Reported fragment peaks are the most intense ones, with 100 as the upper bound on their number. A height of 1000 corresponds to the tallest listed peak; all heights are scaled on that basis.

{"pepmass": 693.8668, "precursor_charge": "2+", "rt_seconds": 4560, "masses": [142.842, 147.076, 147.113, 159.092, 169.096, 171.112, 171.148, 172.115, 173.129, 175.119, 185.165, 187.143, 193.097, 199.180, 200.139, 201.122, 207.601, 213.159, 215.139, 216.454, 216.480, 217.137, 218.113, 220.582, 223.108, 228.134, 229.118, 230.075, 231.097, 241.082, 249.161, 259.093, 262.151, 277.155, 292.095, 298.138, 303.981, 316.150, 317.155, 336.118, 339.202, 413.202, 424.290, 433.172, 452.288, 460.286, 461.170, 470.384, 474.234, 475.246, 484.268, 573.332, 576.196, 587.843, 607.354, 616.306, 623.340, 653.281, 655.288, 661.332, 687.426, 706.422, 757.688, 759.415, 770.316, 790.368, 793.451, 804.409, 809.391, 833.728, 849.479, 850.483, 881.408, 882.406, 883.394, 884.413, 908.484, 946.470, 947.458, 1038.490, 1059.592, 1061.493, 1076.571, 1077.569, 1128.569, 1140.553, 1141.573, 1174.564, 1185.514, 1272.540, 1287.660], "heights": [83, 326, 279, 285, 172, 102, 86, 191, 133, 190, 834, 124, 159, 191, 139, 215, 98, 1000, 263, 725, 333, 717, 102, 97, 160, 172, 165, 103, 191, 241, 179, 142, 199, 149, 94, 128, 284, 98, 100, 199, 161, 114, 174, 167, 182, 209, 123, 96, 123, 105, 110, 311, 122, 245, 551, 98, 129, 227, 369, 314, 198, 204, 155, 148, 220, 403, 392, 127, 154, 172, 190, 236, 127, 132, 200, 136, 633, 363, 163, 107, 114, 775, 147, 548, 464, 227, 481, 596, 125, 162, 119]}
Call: VLIDGVEWNDVK
Confidence in the match: 0.99
Molecular formula: C63H99N15O20; Monoisotopic mass: 1385.7191 Da; Explained intensity: 26%; Bond coverage: 9 of 11; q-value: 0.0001; Protein match: Phosphofurin acidic cluster sorting protein 2 (PACS2, A0A3Q1M0V4); Protein positions: 850-861; Observed mass: 1385.719 Da
Fragment ions: b(2)+ (213.159) | a(2)+ (185.165) | y(9)+ (1061.493) | y(10)+ (1174.564) | b(10)+ (1141.573) | y(6)+ (790.368) | y(8)+ (946.470) | y(5)+ (661.332) | immonium W (159.092) | y(1)+ (147.113) | y(11)+ (1287.660) | y(4)+ (475.246)

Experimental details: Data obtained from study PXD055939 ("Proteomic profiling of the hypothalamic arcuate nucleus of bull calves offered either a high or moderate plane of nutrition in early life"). The sample derives from Bos taurus. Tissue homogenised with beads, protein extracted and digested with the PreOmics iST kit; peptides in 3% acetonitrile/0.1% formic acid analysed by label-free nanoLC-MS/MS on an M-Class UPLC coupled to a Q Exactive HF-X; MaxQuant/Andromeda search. Sample details: material: hypothalamic arcuate nucleus. enzyme=trypsin. Method used for fragmentation: HCD.